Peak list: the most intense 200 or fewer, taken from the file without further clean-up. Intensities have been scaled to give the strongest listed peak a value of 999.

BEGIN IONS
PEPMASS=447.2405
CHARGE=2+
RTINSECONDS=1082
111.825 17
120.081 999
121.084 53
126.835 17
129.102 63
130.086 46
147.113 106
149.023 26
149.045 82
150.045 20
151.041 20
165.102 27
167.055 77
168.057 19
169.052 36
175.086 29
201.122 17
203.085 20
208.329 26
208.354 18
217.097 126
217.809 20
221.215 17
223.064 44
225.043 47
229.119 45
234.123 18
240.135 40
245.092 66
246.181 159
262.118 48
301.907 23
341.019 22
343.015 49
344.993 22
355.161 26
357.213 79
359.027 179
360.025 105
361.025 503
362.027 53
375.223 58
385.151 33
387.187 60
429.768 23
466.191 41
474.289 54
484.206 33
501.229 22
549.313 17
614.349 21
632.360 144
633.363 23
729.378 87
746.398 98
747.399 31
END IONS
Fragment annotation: 120.081 (imm F); 246.181 (y2); 632.360 (y6); 147.113 (y1); 746.398 (y7); 729.378 (y7-NH3); 357.213 (y3-H2O); 245.092 (b2-NH3); 129.102 (y1-H2O); 387.187 (internal-GTVE); 375.223 (y3); 474.289 (y4); 121.084 (imm F isotope); 262.118 (b2); 130.086 (y1-NH3); 229.119 (internal-VE); 747.399 (y7 isotope); 633.363 (y6 isotope); 614.349 (y6-H2O); 234.123 (a2); 201.122 (internal-TV)
Likeliest peptide: FNGTVEVK [99%]
Modifications: none; Theoretical neutral mass: 892.4654 Da; Cleavages seen: 6 of 7; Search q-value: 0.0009; Measured neutral mass: 892.466 Da; Order not fixed by the main ion series: G3-T4

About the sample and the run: Proteolysis: trypsin. Mass spectrometer Q Exactive, fragmentation HCD.